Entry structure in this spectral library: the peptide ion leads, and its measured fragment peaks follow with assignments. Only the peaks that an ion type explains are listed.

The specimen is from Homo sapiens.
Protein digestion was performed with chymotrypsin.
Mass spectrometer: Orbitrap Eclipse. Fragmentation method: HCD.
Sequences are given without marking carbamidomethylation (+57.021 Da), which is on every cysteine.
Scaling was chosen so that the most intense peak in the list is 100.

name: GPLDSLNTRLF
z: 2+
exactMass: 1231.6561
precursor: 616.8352
masses: [120.081, 127.086, 155.081, 166.086, 173.127, 183.149, 200.140, 201.123, 211.144, 228.134, 229.118, 240.171, 250.155, 268.166, 279.169, 326.171, 383.193, 435.272, 470.226, 477.753, 536.319, 579.318, 588.326, 607.829, 608.328, 650.362, 763.445, 850.477, 947.492, 965.503, 1060.577, 1061.567, 1078.588]
heights: [11, 29, 60, 8, 3, 9, 4, 6, 7, 5, 8, 8, 3, 12, 3, 9, 14, 4, 3, 4, 10, 3, 6, 3, 5, 33, 26, 65, 7, 100, 5, 3, 43]
label: ["Imm-F", "a2", "b2", "y1", "int. SL-CO", "int. PL-CO", "int. LN-CO", "int. SL", "int. PL", "int. LN", "int. LD", "a3", "b3-H2O", "b3", "y2", "int. PLD", "b4", "y3", "b5", "b9 2+", "y4", "y10-H2O 2+", "y10 2+", "precursor-H2O 2+", "precursor-NH3 2+", "y5", "y6", "y7", "y8-H2O", "y8", "y9-H2O", "y9-NH3", "y9"]
Confidence: 0.99

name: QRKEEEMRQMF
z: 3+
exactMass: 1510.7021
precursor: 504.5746
masses: [120.081, 166.086, 260.106, 262.650, 268.140, 285.166, 327.172, 413.261, 498.572, 498.903, 535.757, 542.303, 544.269, 581.285, 599.293, 599.787, 608.299, 653.329, 664.813, 665.309, 673.818, 712.325, 800.385, 841.368, 970.405]
heights: [90, 77, 19, 14, 17, 13, 11, 13, 28, 50, 43, 12, 83, 31, 35, 56, 100, 14, 12, 23, 41, 58, 15, 42, 20]
label: ["Imm-F", "y1", "int. QM", "b4-H2O 2+", "b2-NH3", "b2", "b5-H2O 2+", "b3", "precursor-H2O 3+", "precursor-NH3 3+", "b8-NH3 2+", "b4", "b8 2+", "y4", "b9-H2O 2+", "b9-NH3 2+", "b9 2+", "b5-H2O", "b10-H2O 2+", "b10-NH3 2+", "b10 2+", "y5", "b6", "y6", "y7"]
Confidence: 0.99

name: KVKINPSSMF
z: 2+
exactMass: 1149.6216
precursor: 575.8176
masses: [120.080, 166.086, 228.171, 254.113, 272.124, 297.127, 384.240, 418.753, 419.248, 427.758, 451.338, 469.351, 566.365, 568.246, 583.394, 767.476, 836.499, 854.510, 923.466, 985.549, 1022.542]
heights: [76, 94, 16, 15, 16, 58, 15, 36, 25, 23, 15, 25, 23, 34, 39, 29, 47, 100, 42, 43, 16]
label: ["Imm-F", "y1", "b2", "int. PSS-H2O", "int. PSS", "y2", "b7 2+", "b8-H2O 2+", "b8-NH3 2+", "b8 2+", "b4-H2O", "b4", "b5-NH3", "y5", "b5", "b7", "b8-H2O", "b8", "y8", "b9", "y9"]
Confidence: 0.99

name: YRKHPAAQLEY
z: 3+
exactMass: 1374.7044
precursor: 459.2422
masses: [136.076, 141.102, 169.097, 182.081, 200.103, 240.134, 293.113, 303.145, 363.213, 368.194, 377.211, 412.731, 448.266, 467.754, 468.247, 476.759, 524.788, 533.300, 557.328, 567.315, 585.324, 597.822, 725.415, 753.413, 796.453, 824.446, 952.508]
heights: [92, 13, 18, 100, 10, 16, 30, 7, 13, 14, 17, 27, 7, 10, 46, 90, 12, 36, 11, 8, 26, 15, 6, 9, 6, 10, 14]
label: ["Imm-Y", "int. PA-CO", "int. PA", "y1", "int. AQ", "int. PAA", "y2-H2O", "b2-NH3", "int. KHP", "int. PAAQ", "b6 2+", "b7 2+", "b3", "b8-H2O 2+", "b8-NH3 2+", "b8 2+", "b9-NH3 2+", "b9 2+", "a4", "b4-H2O", "b4", "b10 2+", "a6", "b6", "a7", "b7", "b8"]
Confidence: 0.99

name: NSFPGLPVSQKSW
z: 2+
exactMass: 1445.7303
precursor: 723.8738
masses: [120.080, 159.091, 174.087, 202.082, 205.097, 268.165, 292.130, 331.140, 332.125, 349.151, 412.221, 420.223, 540.314, 549.802, 627.347, 635.315, 831.437, 1098.595]
heights: [56, 16, 12, 29, 51, 24, 12, 31, 12, 42, 13, 11, 25, 34, 17, 21, 100, 96]
label: ["Imm-F", "Imm-W", "a2", "b2", "y1", "int. PGL", "y2", "b3-H2O", "b3-NH3", "b3", "int. PVSQ", "y3", "int. PVSQK", "y10 2+", "int. PVSQKS", "y5", "y7", "y10"]
Confidence: 0.99